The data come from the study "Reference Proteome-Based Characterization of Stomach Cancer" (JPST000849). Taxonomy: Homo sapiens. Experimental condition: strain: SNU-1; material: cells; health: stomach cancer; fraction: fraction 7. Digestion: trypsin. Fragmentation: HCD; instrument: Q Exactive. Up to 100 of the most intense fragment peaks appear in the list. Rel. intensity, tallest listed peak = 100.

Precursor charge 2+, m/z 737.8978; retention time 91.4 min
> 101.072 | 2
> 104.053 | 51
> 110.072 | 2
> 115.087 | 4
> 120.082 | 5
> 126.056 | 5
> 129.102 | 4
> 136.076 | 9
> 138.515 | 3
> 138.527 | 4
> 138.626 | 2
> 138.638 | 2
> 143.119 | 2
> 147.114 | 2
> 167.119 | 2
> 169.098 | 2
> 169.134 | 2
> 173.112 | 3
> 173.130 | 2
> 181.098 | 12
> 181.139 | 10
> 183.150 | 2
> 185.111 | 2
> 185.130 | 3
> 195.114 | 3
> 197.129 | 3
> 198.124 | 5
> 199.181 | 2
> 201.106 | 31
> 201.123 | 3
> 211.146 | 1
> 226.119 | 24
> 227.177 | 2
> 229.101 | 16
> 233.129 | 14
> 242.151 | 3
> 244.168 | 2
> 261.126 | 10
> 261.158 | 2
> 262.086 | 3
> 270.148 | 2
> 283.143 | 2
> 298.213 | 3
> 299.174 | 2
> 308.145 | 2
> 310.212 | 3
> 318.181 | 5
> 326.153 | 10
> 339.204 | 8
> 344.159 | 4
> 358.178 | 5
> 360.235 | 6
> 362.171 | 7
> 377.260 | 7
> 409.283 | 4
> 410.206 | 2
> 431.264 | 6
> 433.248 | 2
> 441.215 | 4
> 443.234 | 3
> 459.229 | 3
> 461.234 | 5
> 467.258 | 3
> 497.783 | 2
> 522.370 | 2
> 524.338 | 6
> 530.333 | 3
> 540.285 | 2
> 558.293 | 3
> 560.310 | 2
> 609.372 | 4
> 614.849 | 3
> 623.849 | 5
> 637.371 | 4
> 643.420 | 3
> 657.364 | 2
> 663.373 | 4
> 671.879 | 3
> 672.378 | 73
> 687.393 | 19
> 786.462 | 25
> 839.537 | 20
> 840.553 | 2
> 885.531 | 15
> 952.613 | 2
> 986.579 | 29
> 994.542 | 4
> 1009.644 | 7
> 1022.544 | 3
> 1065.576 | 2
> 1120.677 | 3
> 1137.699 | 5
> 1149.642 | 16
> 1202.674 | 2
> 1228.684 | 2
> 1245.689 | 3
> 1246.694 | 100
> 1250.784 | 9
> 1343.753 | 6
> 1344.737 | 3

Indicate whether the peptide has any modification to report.
Yes, the peptide is modified: a heavy SILAC label on R12.

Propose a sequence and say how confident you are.
MPPYTVVYFPVR(+6)
Reliability: firm

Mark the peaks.
* 104.053 = immonium M
* 120.082 = immonium F
* 136.076 = immonium Y
* 167.119 = internal PP-CO
* 169.134 = internal PV-CO
* 173.130 = internal TV-CO
* 181.139 = y1
* 195.114 = internal PP
* 197.129 = internal PV
* 201.106 = a2
* 201.123 = internal TV
* 229.101 = b2
* 233.129 = internal PY-CO
* 261.126 = internal PY
* 308.145 = b3-H2O
* 326.153 = b3
* 344.159 = internal PYT-H2O
* 358.178 = internal PPY
* 360.235 = y3-NH3
* 362.171 = internal PYT
* 377.260 = y3
* 410.206 = internal VYF
* 558.293 = internal PPYTV
* 560.310 = internal PYTVV
* 614.849 = y10-H2O 2+
* 623.849 = y10 2+
* 657.364 = internal PPYTVV
* 663.373 = y11-H2O 2+
* 672.378 = y11 2+
* 687.393 = y5
* 786.462 = y6
* 885.531 = y7
* 986.579 = y8
* 1149.642 = y9
* 1228.684 = y10-H2O
* 1246.694 = y10
* 1343.753 = y11

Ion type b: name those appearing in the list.
b2 and b3.